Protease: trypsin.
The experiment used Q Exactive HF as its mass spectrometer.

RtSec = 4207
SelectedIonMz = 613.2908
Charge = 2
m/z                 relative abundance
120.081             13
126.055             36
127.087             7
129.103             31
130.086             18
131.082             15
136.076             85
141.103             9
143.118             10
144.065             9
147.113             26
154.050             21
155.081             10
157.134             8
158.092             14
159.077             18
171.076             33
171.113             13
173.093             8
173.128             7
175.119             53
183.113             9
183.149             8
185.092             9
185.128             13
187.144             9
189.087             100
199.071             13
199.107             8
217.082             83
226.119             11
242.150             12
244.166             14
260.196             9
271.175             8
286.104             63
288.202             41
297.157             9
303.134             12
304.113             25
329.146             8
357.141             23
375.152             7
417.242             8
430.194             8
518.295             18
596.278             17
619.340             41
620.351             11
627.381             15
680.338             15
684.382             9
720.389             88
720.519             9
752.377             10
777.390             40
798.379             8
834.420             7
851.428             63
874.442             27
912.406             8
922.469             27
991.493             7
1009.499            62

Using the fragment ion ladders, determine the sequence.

The precursor, m/z 613.2908 with charge state 2+, has neutral mass 1224.567 Da.

y-ion series, C-terminus onward, starting at 19.018 (water plus a proton):
y1 175.119: +156.101 = R
y2 288.202: +113.083 = L/I
y3 417.242: +129.040 = E
y4 518.295: +101.053 = T
y5 619.340: +101.045 = T
y6 720.389: +101.049 = T
y7 851.428: +131.039 = M
y8 922.469: +71.041 = A
y9 1009.499: +87.030 = S
MH+ minus the last y ion: 216.08 = maybe D + T, or E + S; order not shown

b ions: N-terminus first, starting mass one proton (1.007):
b2 217.082: +216.075 = maybe D + T, or E + S; order not shown
b3 304.113: +87.031 = S
b4 375.152: +71.039 = A

Result: {216.075}SAMTTTELR, incomplete where a mass is shown. L = Leu or Ile.

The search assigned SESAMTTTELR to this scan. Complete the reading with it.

- SE: calculated 216.075, observed 216.075
Calculated mass 1224.566 Da; observed 1224.567 Da.

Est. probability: 0.99
Annotated peaks:
- a2, 189.087
- y6, 720.389
- b2, 217.082
- y7, 851.428
- b3-H2O, 286.104
- y9, 1009.499
- y1, 175.119
- y5, 619.340
- y2, 288.202
- y8, 922.469
- b3, 304.113
- b4-H2O, 357.141
- y4, 518.295
- internal SA, 159.077
- internal SA-CO, 131.082
- y1-NH3, 158.092
- b2-H2O, 199.071
- y2-NH3, 271.175
- y3, 417.242
- b4, 375.152
- y9-H2O, 991.493